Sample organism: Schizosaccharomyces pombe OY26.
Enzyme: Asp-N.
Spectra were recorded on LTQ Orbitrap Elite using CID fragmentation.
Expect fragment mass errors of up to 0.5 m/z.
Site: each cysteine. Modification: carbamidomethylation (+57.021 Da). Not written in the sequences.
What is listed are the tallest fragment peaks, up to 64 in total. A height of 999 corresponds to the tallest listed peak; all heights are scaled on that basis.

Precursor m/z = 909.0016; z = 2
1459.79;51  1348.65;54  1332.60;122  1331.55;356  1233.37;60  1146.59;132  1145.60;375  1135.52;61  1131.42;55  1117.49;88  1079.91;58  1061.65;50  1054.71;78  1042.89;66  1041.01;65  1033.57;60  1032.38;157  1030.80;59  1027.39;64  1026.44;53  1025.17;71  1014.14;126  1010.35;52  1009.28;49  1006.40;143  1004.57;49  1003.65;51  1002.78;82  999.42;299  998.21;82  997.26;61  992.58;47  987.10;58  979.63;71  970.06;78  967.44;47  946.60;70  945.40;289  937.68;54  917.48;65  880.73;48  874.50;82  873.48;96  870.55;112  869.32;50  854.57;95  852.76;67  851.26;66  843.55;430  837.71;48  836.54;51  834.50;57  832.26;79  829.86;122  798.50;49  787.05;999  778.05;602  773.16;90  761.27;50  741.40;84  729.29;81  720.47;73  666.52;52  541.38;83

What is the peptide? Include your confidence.
DICRESALSLWKLIL
Certainty: confident

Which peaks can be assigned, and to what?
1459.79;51[b12+]  1348.65;54[none]  1332.60;122[b11+ isotope]  1331.55;356[b11+]  1233.37;60[none]  1146.59;132[b10+ isotope]  1145.60;375[b10+]  1135.52;61[none]  1131.42;55[none]  1117.49;88[a10+]  1079.91;58[none]  1061.65;50[none]  1054.71;78[none]  1042.89;66[none]  1041.01;65[none]  1033.57;60[b9+ isotope]  1032.38;157[b9+]  1030.80;59[none]  1027.39;64[none]  1026.44;53[none]  1025.17;71[none]  1014.14;126[none]  1010.35;52[none]  1009.28;49[none]  1006.40;143[none]  1004.57;49[none]  1003.65;51[none]  1002.78;82[none]  999.42;299[none]  998.21;82[none]  997.26;61[none]  992.58;47[none]  987.10;58[none]  979.63;71[none]  970.06;78[none]  967.44;47[none]  946.60;70[b8+ isotope]  945.40;289[b8+]  937.68;54[none]  917.48;65[none]  880.73;48[none]  874.50;82[none]  873.48;96[none]  870.55;112[none]  869.32;50[none]  854.57;95[y7-H2O+]  852.76;67[none]  851.26;66[none]  843.55;430[b14++]  837.71;48[none]  836.54;51[none]  834.50;57[none]  832.26;79[b7+]  829.86;122[none]  798.50;49[none]  787.05;999[b13++]  778.05;602[b13-H2O++]  773.16;90[none]  761.27;50[b6+]  741.40;84[none]  729.29;81[none]  720.47;73[none]  666.52;52[none]  541.38;83[none]

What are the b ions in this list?
b6, b7, b8, b9, b10, b11, b12, b13 and b14.

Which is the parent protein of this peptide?
Uncharacterized helicase C694.02 (SPAC694.02, Q9P7T8), residues 346 to 360.

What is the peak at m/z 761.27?
The peak at m/z 761.27 belongs to b6+, i.e. the first 6 residues (DICRES), charge 1+.

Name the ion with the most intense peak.
The peak at m/z 787.05 is b13++: the first 13 residues (DICRESALSLWKL), charge 2+.